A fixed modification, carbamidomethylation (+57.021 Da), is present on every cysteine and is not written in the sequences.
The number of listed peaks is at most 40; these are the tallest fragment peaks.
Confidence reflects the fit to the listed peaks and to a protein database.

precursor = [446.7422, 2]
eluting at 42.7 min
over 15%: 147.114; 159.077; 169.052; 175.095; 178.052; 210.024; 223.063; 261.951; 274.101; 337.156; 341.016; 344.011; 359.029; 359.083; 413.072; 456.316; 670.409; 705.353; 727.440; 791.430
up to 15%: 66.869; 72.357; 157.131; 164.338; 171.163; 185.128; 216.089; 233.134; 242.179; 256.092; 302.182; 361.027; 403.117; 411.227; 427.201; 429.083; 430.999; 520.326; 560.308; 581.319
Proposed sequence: TGDVM[Oxidation]ILK (confidence 0.99)
Modified residues: oxidation on M5
Calculated monoisotopic mass: 891.4736 Da
Precursor error: -4.1 ppm
Intensity explained: 21%
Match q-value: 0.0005
Peak labels:
| m/z | ion |
|---|---|
| 147.11 | y1 |
| 159.08 | b2 |
| 256.09 | b3-H2O |
| 274.10 | b3 |
| 520.33 | y4 |
| 727.44 | y7-CH4SO |
| 791.43 | y7 |

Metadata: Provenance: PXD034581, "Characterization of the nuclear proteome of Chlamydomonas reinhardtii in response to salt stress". Species of origin: Chlamydomonas reinhardtii. The sample: strain: CC-503 cw92 mt+; material: cells; extract: nuclear proteins; medium: TAP medium; time: 24 h. Enzyme used for proteolysis: trypsin. Mass spectrometer used: maXis.